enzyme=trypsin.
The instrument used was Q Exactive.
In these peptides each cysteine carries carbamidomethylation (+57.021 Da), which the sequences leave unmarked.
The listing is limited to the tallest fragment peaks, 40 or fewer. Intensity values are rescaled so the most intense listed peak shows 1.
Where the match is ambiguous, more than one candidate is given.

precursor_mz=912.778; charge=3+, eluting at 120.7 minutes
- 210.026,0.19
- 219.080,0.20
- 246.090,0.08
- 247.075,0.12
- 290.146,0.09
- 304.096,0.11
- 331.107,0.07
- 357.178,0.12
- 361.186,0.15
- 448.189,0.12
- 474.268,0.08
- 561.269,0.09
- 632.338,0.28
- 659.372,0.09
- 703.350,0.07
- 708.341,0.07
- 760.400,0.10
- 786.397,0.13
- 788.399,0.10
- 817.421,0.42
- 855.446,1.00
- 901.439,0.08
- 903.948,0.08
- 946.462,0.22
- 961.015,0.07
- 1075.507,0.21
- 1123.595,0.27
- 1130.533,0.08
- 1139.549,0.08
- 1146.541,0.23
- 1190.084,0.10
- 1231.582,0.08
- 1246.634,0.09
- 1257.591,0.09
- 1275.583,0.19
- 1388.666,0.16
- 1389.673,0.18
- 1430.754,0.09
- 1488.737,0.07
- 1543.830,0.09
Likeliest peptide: STCVLFGDGAGALVLEAEEGQGTIADR
Confidence in the match: 0.99
PTMs: only the fixed ones | Calculated mass: 2735.3072 Da | Intensity explained: 46% | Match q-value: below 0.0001 | Neutral mass: 2735.312 Da
Identified fragments: y2 290.15 | b3-H2O 331.11 | y3 361.19 | b4 448.19 | y4 474.27 | b5 561.27 | y6 632.34 | b6 708.34 | y7 760.40 | y8 817.42 | y9 946.46 | y10 1075.51 | y11 1146.54 | b13-H2O 1231.58 | y12-H2O 1257.59 | y12 1275.58 | y13 1388.67 | y13 isotope 1389.67
Another precursor seems to contribute: DMGSTPDLMFVIDTNKEAIAIQEAK (3+, m/z 913.12): b2 247.08 | b3 304.10 | y6 659.37 | y13 1430.75 | y14 1543.83